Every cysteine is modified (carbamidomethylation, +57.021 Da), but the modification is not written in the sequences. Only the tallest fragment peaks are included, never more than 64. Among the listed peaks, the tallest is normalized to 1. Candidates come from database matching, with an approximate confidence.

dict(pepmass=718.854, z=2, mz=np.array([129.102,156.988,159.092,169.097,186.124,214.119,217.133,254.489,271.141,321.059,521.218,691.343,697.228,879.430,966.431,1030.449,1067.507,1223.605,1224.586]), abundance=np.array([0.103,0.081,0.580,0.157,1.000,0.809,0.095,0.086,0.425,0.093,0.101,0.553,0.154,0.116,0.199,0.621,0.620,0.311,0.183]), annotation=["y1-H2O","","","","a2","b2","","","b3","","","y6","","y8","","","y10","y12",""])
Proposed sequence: NVGVSTSTPDFANK, probability 0.90
Bond coverage: 5 of 13; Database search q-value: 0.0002; Source protein: RecQ-like DNA helicase BLM (LOC113503569, A0A7E5WL32); Position in protein: 318-331; Taxon: Trichoplusia ni; Measured neutral mass: 1435.693 Da; Residues the ladder does not order: N1-V2, S5-T6, S7-T8, P9-K14

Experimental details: Organisms in this study: Spodoptera frugiperda and Trichoplusia ni. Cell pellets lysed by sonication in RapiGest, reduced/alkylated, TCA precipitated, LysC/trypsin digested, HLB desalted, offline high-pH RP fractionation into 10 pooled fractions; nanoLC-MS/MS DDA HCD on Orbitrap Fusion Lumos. Digestion: trypsin. Charge deconvolution was applied to those fragments whose charge was readable.